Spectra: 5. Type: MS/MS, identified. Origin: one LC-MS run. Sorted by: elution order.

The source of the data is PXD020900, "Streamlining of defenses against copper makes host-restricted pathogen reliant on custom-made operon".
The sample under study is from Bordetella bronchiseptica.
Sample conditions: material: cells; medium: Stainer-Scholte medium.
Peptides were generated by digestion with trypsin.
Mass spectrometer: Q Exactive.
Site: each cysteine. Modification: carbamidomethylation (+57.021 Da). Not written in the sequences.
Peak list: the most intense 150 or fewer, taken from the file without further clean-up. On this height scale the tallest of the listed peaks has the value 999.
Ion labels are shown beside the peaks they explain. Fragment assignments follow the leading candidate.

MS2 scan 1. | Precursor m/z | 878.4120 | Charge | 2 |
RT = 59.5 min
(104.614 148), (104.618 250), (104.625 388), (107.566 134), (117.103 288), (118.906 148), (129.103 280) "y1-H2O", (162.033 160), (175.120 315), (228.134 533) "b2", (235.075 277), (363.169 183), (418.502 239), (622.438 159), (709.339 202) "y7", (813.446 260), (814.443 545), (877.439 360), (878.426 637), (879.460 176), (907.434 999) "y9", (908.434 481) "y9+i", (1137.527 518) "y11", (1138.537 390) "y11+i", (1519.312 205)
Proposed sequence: VQSM[Oxidation]GVTEPTTGSDTTK picked at isotope +1 [fairly confident, 90%]
Mods: oxidation on M4 | Chemical formula: C70H119N19O31S | Monoisotopic mass: 1753.8040 Da | Cleavages seen: 4 of 16 | From protein: Acyl-CoA dehydrogenase (L490_0365, A0ABR4R778) | Position in protein: 120-136

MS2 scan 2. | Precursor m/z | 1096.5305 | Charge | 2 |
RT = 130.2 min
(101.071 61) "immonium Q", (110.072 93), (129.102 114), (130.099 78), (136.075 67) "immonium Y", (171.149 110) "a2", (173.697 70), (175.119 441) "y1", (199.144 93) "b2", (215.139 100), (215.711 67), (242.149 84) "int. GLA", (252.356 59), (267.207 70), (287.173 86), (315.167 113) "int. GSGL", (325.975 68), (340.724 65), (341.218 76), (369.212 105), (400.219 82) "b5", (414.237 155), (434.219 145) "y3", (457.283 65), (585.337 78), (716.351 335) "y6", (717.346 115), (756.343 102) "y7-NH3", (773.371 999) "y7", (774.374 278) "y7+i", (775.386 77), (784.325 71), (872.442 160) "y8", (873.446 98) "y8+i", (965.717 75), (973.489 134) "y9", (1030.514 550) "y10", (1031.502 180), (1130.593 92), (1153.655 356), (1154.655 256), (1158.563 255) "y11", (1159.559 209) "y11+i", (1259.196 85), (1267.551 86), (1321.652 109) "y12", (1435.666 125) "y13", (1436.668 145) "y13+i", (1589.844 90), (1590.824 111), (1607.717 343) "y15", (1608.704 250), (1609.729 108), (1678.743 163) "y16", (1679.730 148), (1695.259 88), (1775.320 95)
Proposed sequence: VVGSGLAGDNYQGTVGPGQCVR picked at isotope +1 [confident, 99%]
Mods: only the fixed ones | Chemical formula: C91H147N29O32S | Monoisotopic mass: 2190.0488 Da | Cleavages seen: 14 of 21 | From protein: Molybdopterin molybdenumtransferase (L490_1919, A0ABR4RCQ9) | Position in protein: 94-115

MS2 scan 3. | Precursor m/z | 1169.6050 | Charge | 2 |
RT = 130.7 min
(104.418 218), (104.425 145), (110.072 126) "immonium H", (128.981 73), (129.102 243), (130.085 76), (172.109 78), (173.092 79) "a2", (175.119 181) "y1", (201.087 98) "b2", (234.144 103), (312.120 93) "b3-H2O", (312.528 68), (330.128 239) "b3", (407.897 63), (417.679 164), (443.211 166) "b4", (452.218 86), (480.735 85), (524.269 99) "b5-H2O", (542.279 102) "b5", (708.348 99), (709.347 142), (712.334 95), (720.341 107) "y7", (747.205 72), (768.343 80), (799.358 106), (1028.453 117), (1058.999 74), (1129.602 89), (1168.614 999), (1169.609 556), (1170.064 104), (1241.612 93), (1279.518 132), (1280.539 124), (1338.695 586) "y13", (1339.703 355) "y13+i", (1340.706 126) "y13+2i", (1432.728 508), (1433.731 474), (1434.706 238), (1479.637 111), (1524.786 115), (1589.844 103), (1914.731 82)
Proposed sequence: EAEIVAEAGKPGHITIATNMAGR picked at isotope +2 [fairly confident, 90%]
Mods: none | Chemical formula: C99H166N30O33S | Monoisotopic mass: 2335.1954 Da | Cleavages seen: 7 of 22 | From protein: Protein translocase subunit SecA (secA, Q7WFT1) | Position in protein: 487-509

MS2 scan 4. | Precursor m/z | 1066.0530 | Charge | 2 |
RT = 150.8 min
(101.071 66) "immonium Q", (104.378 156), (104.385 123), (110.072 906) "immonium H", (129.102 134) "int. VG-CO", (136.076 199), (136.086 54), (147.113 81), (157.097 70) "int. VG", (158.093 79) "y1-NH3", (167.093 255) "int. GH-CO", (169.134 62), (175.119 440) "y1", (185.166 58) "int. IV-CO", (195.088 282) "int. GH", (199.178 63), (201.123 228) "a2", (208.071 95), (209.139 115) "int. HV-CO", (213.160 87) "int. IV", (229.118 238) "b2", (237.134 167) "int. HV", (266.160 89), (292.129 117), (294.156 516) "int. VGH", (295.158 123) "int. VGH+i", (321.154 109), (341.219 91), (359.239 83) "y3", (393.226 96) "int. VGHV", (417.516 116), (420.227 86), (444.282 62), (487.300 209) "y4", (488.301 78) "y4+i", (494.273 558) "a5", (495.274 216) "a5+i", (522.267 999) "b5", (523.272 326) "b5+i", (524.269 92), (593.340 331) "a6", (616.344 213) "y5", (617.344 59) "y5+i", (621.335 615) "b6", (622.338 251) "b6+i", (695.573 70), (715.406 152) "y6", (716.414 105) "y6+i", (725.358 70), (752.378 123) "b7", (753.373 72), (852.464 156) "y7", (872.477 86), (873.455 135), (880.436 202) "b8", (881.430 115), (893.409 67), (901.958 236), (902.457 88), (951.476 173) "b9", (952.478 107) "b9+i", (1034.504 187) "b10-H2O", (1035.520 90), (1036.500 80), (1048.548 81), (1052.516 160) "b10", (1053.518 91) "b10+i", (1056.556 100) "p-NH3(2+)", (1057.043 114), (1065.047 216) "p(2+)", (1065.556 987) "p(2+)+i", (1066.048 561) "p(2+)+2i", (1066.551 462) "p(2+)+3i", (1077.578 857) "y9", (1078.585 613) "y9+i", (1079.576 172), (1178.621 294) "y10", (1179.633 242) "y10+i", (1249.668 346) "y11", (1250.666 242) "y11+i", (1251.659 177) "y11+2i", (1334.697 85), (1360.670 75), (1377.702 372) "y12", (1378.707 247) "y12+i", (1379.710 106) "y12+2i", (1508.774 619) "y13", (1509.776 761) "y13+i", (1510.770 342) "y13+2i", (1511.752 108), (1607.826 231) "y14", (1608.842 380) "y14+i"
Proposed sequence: DIVGHVMQATPQHVEQALR picked at isotope +2 [confident, 99%]
Mods: none | Chemical formula: C91H149N29O28S | Monoisotopic mass: 2128.0848 Da | Cleavages seen: 13 of 18 | From protein: Bifunctional protein PutA (putA, A0A0H3LL36) | Position in protein: 667-685

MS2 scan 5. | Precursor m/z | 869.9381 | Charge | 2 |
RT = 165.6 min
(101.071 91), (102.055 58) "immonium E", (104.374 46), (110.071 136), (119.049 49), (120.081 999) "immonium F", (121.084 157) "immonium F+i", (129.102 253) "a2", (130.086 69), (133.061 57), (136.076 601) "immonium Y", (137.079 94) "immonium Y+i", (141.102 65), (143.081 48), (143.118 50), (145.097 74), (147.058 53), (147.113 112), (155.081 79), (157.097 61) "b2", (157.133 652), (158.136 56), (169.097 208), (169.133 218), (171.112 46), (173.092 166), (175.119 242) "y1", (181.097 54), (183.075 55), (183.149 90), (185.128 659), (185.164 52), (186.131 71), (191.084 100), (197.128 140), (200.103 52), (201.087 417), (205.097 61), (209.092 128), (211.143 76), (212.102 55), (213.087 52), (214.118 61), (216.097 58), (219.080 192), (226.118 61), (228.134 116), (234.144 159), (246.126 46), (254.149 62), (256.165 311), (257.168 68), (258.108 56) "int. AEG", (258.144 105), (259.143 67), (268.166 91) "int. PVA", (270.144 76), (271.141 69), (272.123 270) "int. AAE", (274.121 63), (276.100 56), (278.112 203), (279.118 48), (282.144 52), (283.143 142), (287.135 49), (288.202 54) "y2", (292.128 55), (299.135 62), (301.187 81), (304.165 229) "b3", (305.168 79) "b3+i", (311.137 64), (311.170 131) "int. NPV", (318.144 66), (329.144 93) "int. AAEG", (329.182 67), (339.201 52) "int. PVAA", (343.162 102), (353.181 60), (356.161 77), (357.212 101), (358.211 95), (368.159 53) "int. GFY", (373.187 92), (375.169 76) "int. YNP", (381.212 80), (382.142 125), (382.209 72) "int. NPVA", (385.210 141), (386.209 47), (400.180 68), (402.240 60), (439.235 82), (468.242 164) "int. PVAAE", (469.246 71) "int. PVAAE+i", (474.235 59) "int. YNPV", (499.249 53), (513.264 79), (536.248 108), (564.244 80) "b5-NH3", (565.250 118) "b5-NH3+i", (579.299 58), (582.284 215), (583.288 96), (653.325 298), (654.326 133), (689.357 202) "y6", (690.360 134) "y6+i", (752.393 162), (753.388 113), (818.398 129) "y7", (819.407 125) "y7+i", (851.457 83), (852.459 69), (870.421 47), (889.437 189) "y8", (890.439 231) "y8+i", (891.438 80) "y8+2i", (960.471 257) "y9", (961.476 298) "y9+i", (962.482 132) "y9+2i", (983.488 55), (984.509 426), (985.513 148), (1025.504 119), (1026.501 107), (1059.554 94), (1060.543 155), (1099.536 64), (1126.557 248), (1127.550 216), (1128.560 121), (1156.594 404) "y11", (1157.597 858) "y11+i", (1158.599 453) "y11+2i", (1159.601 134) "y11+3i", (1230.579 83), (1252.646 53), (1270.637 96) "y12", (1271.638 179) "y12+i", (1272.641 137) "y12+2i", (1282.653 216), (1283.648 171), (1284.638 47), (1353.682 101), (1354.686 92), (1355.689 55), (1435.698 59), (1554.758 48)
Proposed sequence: VGFYNPVAAEGTENLR picked at isotope +2 [confident, 99%]
Mods: none | Chemical formula: C77H117N21O25 | Monoisotopic mass: 1735.8529 Da | Cleavages seen: 10 of 15 | From protein: Small ribosomal subunit protein bS16 (rpsP, Q7WHL9) | Position in protein: 36-51